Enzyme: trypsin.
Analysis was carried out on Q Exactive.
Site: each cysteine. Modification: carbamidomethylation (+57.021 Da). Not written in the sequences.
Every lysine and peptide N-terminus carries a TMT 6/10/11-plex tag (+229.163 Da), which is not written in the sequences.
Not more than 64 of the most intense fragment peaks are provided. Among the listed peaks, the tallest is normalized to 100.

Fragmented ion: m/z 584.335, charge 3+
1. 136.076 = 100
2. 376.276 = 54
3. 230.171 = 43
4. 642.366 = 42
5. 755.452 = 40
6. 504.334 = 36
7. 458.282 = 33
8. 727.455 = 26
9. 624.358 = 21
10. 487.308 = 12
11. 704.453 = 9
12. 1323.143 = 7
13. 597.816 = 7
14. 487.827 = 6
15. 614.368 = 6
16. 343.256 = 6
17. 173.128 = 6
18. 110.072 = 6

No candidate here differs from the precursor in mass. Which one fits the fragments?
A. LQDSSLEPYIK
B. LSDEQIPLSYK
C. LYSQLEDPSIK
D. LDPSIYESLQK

(D)

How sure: firm
Peak identities: 376.276 [y1], 504.334 [y2], 704.453 [y4], 343.256 [b1], 458.282 [b2], 642.366 [b4], 755.452 [b5], 487.308 [y2-NH3], 624.358 [b4-H2O], 614.368 [a4], 727.455 [a5], 136.076 [imm. Y], 230.171 [intact tag]